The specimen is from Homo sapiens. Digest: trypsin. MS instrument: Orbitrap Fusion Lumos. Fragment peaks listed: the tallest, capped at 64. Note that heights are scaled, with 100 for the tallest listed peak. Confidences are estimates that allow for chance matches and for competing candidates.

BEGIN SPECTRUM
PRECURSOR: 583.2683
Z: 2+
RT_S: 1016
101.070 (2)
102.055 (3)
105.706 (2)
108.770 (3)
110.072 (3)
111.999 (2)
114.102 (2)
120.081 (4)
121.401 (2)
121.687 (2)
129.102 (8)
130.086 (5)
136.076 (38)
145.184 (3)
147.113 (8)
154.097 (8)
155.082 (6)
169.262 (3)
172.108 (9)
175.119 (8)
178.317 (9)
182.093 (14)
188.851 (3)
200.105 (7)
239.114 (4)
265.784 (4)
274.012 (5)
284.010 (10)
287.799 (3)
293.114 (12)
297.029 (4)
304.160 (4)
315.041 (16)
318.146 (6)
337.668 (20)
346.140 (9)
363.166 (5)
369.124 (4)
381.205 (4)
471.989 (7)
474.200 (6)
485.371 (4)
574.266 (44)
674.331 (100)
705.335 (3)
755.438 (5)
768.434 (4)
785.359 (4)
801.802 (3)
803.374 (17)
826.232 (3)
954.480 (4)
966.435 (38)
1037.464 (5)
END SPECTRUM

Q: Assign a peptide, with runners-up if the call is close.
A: QAYEPC(+57.02)LER, 0.99

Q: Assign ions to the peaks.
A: 674.331: y5 | 574.266: precursor-H2O 2+ | 966.435: y7 | 136.076: immonium Y | 337.668: y5 2+ | 803.374: y6 | 182.093: b2-H2O | 293.114: int YE | 172.108: a2 | 346.140: b3-NH3 | 175.119: y1 | 200.105: b2 | 474.200: b4-H2O | 1037.464: y8 | 363.166: b3 | 304.160: y2 | 785.359: y6-H2O | 102.055: immonium E | 101.070: a1

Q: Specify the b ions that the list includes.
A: b2 and b3.